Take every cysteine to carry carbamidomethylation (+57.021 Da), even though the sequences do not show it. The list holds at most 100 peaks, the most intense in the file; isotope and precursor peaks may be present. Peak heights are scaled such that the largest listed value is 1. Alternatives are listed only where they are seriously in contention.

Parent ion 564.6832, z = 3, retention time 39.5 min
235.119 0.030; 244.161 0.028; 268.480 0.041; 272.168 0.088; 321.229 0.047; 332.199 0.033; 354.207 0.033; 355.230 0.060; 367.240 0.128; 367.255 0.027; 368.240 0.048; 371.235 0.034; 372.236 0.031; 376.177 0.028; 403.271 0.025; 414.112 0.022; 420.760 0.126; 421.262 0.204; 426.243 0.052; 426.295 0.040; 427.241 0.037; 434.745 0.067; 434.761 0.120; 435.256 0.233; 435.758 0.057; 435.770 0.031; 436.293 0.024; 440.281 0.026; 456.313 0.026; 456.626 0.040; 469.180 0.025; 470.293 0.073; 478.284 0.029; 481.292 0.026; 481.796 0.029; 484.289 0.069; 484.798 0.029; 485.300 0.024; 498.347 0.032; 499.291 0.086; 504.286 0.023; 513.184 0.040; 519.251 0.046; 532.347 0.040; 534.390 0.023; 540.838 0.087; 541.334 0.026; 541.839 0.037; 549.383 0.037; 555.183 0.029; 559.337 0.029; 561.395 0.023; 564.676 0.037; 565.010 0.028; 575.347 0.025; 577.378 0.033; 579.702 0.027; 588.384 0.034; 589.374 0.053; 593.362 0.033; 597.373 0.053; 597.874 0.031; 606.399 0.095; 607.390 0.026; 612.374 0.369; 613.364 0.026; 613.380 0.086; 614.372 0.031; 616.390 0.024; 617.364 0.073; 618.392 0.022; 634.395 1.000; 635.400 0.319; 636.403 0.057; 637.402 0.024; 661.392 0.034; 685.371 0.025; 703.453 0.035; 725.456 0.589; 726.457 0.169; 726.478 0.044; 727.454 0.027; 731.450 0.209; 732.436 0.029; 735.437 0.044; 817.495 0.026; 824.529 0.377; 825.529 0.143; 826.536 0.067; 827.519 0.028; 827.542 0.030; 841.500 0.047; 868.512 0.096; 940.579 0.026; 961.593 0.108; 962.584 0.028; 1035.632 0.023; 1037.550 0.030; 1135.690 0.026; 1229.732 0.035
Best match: RPLPLGPHVLLQVPR
Chance of being right: 99%
Formula: C79H134N24O17
Error: -4.8 ppm
Explained intensity: 68%
Cleavages seen: 10 of 14
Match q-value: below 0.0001
Measured neutral mass: 1691.028 Da
Assignments:
| m/z | ion |
|---|---|
| 634.395 | b6 |
| 725.456 | y6 |
| 824.529 | y7 |
| 612.374 | y5 |
| 635.400 | b6 13C |
| 731.450 | b7 |
| 726.457 | y6 13C |
| 825.529 | y7 13C |
| 367.240 | b3 |
| 434.761 | b8²⁺ |
| 961.593 | y8 |
| 868.512 | b8 |
| 606.399 | a6 |
| 272.168 | y2 |
| 540.838 | b10²⁺ |
| 499.291 | y4 |
| 613.380 | y5 13C |
| 617.364 | b6-NH3 |
| 484.289 | b9²⁺ |
| 826.536 | y7 13C2 |
| 355.230 | internal LLQ |
| 636.403 | b6 13C2 |
| 597.373 | b11²⁺ |
| 426.243 | b8-NH3²⁺ |
| 368.240 | b3 13C |
| 564.676 | parent³⁺ |
| 549.383 | a5 |
| 703.453 | a7 |
| 371.235 | y3 |
| 661.392 | b12²⁺ |
| 354.207 | y3-NH3 |
| 577.378 | b5 |
| 597.874 | b11²⁺ 13C |
| 827.542 | y7 13C3 |
| 481.796 | y8²⁺ 13C |
| 565.010 | parent³⁺ 13C |
| 727.454 | y6 13C2 |
| 481.292 | y8²⁺ |
| 575.347 | internal PLPLGP |
| 637.402 | b6 13C3 |
| 616.390 | b6-H2O |

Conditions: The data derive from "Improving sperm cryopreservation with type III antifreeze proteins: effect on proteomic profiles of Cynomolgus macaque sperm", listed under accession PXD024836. Sample conditions: organism: Macaca fascicularis; material: sperm. The digest was prepared with trypsin. Instrument: timsTOF Pro.